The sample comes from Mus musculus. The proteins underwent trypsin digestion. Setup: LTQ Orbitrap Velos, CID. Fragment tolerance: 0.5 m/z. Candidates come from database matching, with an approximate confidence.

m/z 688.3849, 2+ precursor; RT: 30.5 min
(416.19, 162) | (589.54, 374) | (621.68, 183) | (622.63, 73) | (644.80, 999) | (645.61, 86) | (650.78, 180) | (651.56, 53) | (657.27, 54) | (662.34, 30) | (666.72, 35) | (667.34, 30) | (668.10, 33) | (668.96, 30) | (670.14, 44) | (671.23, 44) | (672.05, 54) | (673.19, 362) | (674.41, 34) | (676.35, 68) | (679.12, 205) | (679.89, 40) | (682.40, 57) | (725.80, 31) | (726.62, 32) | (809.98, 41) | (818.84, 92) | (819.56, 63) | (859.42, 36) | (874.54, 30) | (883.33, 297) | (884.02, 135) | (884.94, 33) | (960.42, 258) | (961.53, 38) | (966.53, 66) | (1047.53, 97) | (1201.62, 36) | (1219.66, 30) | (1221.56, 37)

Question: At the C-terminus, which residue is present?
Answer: R, arginine.

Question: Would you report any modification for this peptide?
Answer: Yes, namely a TMT 6/10/11-plex tag on the N-terminus.

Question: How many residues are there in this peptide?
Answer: Peptide length = 11 residues.

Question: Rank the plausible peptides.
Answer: {"(+229.16)-VGMGATVDIQR": 0.98}

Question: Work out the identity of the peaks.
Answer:
y3+ 416.19
y8+ 859.42
y10+ 1047.53
b8+ 960.42
b10+ 1201.62
prec-H2O++ 679.12
b8+ M+1 961.53

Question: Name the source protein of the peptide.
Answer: Ubiquitin-associated domain-containing protein 2 (Ubac2, Q8R1K1), residues 233 to 243.

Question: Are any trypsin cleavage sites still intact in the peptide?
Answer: It has none.